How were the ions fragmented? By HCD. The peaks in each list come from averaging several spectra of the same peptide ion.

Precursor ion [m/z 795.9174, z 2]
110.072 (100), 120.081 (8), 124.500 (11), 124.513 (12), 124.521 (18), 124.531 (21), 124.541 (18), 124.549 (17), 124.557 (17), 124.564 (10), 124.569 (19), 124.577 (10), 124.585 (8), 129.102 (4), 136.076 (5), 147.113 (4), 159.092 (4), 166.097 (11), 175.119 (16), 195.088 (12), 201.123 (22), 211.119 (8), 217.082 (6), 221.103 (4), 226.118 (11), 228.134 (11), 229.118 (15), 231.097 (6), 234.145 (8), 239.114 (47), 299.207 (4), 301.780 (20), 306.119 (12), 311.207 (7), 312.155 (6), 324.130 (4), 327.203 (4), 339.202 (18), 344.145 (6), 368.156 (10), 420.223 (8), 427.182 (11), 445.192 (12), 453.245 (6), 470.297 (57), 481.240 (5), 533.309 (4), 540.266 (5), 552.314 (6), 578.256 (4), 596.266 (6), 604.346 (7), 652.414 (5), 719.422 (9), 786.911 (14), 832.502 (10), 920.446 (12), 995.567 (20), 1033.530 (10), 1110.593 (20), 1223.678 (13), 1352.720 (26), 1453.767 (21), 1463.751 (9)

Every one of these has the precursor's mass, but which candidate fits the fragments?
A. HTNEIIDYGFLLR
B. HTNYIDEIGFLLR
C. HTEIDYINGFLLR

Candidate C. Looking at matched b and y ions, we get 4 for A, 4 for B and 12 for C.

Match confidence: very high
Fragment matches: [(110.072, "Imm-H"), (239.114, "b2"), (1352.720, "y11"), (201.123, "internal ID-CO"), (1453.767, "y12"), (995.567, "y8"), (1110.593, "y9"), (175.119, "y1"), (229.118, "internal ID"), (786.911, "p-H2O^2"), (1223.678, "y10"), (228.134, "internal IN"), (832.502, "y7"), (368.156, "b3"), (719.422, "y6"), (211.119, "a2"), (120.081, "Imm-F"), (596.266, "b5"), (231.097, "internal TE"), (453.245, "a4"), (481.240, "b4"), (136.076, "Imm-Y"), (221.103, "b2-H2O"), (578.256, "b5-H2O")]